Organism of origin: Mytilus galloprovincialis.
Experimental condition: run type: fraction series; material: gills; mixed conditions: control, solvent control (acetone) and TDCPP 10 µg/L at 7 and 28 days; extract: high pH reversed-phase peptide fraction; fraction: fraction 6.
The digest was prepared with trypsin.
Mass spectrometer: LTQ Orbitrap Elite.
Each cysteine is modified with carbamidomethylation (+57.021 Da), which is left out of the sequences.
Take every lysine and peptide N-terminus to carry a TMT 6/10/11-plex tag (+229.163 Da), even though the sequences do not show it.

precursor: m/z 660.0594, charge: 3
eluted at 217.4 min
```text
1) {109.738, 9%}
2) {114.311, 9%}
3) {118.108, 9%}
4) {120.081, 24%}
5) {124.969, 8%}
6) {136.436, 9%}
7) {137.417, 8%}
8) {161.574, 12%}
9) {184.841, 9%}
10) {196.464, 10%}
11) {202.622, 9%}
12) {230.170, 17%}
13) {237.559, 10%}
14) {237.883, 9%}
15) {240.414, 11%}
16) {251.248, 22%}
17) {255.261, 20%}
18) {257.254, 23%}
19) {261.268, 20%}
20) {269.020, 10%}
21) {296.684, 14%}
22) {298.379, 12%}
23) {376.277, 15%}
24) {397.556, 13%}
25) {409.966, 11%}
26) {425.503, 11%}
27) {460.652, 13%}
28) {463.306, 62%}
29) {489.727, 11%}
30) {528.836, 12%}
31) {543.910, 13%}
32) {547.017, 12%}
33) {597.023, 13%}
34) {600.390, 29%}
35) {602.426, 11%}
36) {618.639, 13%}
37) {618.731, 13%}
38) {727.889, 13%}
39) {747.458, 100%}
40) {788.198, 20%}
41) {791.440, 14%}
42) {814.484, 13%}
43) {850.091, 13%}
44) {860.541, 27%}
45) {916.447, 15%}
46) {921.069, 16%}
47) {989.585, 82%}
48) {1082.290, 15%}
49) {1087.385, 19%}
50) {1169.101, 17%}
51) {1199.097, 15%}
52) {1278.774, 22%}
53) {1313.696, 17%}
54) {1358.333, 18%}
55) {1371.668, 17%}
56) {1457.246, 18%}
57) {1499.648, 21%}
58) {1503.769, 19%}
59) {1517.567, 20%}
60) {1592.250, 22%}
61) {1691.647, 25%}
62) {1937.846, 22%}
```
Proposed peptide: IVGTFIEVVDNVSK, probability 99%
Mods: only the fixed ones
Chemical formula: C85[13C]8H154N18[15N]2O26
Precursor mass error: +0.6 ppm
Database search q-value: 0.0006
Residues whose order the peaks leave open: I1-T4, D10-V12
Fragment matches:
120.081: immonium F
230.170: cleaved tag
376.277: y1
463.306: y2
600.390: b4
747.458: b5
791.440: y5
860.541: b6
989.585: b7